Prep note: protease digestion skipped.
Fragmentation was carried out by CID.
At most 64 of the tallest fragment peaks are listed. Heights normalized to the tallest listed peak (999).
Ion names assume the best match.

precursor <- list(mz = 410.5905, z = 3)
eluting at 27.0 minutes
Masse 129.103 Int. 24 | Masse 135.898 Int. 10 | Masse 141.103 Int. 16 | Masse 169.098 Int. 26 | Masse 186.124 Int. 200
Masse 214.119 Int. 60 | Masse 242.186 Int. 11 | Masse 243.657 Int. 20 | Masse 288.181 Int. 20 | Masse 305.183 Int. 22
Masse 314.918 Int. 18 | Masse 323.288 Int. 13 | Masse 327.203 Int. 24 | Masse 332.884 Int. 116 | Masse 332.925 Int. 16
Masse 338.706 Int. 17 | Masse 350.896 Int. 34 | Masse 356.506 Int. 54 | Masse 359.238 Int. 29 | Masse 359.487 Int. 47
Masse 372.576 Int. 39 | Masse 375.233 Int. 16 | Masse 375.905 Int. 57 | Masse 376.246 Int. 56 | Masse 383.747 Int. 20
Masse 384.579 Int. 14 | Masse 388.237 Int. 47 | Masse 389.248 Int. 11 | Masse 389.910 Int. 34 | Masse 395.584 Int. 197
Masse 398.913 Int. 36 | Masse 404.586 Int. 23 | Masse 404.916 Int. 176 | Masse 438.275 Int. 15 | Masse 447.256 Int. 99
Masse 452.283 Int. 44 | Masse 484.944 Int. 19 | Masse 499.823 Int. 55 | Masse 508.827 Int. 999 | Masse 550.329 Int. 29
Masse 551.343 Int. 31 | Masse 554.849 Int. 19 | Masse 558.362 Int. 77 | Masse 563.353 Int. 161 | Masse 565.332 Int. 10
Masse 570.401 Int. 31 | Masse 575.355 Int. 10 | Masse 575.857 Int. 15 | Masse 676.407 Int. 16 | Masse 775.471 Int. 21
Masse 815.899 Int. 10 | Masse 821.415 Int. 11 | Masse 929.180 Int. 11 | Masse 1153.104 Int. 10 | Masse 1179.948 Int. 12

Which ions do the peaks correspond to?
y3 +GTK at 305.18, y5 +AA at 447.26, y6 +K at 575.36, y6^2+ at 288.18, y7 +T at 676.41, y7^2+ at 338.71, y8 +V at 775.47, y8^2+ at 388.24, y9^2+ +K at 452.28, y10^2+ +L at 508.83, y11^2+ +V at 558.36, y11^3+ at 372.58, b2 +NV at 214.12, b3 +L at 327.20, y1-H2O at 129.10, y10-H2O^2+ at 499.82, b4-NH3 at 438.28, b7-NH3^2+ at 383.75, a2 at 186.12, prec-H2O^3+ at 404.59, prec-NH3^3+ at 404.92, internal-LK at 242.19

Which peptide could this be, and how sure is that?
NVLKVTKAAGTK
Match probability: 99%